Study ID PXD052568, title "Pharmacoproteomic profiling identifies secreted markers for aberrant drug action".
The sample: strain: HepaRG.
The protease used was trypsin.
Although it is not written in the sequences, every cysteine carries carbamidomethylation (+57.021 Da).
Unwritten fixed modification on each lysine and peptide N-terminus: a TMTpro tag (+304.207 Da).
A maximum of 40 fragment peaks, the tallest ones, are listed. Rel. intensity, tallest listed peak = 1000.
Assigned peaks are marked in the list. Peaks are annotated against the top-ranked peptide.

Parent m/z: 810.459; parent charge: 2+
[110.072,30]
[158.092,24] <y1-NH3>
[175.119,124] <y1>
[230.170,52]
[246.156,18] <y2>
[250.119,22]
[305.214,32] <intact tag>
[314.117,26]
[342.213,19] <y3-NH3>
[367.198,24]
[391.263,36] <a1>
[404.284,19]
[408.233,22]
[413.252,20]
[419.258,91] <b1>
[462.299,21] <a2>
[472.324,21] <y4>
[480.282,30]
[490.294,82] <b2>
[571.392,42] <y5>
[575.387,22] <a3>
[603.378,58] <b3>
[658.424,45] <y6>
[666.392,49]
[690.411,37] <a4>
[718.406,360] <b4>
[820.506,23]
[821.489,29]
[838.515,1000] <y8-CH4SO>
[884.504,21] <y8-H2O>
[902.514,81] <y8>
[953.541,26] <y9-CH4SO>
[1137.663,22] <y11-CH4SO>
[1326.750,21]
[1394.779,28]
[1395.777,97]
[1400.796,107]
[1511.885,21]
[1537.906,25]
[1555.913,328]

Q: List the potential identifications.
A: {"NALDPM(ox)SVLLAR": "very high, 99%"}

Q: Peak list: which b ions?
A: b1, b2, b3 and b4.

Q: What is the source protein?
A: Lysosomal Pro-X carboxypeptidase (PRCP, P42785), residues 463 to 474.

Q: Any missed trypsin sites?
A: Zero missed sites.